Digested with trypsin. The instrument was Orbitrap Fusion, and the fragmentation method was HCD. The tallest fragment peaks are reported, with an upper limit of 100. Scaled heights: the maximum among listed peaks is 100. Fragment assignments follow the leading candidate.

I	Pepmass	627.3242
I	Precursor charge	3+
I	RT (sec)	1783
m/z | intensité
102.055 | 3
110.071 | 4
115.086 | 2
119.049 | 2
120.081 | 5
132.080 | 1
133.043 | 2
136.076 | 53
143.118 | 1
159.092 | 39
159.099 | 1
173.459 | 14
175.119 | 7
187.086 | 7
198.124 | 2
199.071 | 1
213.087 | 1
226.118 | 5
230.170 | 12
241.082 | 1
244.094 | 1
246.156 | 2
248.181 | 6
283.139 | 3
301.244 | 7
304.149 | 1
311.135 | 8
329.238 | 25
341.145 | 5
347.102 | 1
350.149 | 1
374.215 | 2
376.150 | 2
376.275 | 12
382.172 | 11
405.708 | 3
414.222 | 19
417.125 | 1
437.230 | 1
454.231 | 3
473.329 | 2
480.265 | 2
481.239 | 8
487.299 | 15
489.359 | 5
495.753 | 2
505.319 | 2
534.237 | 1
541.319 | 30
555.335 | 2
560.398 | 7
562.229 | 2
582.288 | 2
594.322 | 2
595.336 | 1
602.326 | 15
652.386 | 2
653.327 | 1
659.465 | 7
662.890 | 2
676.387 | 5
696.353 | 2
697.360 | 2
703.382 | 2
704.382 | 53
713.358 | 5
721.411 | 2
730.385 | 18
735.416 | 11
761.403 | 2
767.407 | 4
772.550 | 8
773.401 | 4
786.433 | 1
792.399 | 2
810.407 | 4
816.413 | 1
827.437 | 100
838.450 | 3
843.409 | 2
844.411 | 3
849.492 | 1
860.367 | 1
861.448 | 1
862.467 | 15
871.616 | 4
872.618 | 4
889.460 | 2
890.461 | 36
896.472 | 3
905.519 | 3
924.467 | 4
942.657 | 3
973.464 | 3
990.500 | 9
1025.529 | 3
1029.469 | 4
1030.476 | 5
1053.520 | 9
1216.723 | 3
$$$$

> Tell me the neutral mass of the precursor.
1878.951 Da, where the mass equals 3 times (m/z − 1.00728).

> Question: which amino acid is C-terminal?
R (arginine).

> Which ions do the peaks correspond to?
{"y1 +R": 175.119, "y2 +A": 246.156, "y3 +Q": 374.215, "y4 +L": 487.299, "y5 +D": 602.326, "y6 +Q": 730.385, "y7 +P": 827.437, "y7++": 414.222, "y8 +Y": 990.500, "y8++": 495.753, "b1 +[+229.1629]-V": 329.238, "b3 +PD": 541.319, "b4 +Y": 704.382, "b5 +W": 890.461, "b6 +Y": 1053.520, "y6-NH3": 713.358, "y7-NH3": 810.407, "y7-NH3++": 405.708, "a1": 301.244, "a4": 676.387, "a5": 862.467, "a6": 1025.529, "int PQ-CO": 198.124, "int PD": 213.087, "int PQ": 226.118, "int QD": 244.094, "int PQD": 341.145, "int YW": 350.149, "int PDY": 376.150, "int PQDL": 454.231, "int PDYW": 562.229, "int PQDLQ": 582.288, "int PQDLQA": 653.327, "imm(Y)": 136.076, "imm(W)": 159.092, "cleaved tag": 230.170}

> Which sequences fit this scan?
[+229.1629]-VPDYWYPQDLQAR [99%]

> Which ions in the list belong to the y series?
y1, y2, y3, y4, y5, y6, y7 and y8.

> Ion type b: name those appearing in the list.
b1, b3, b4, b5 and b6.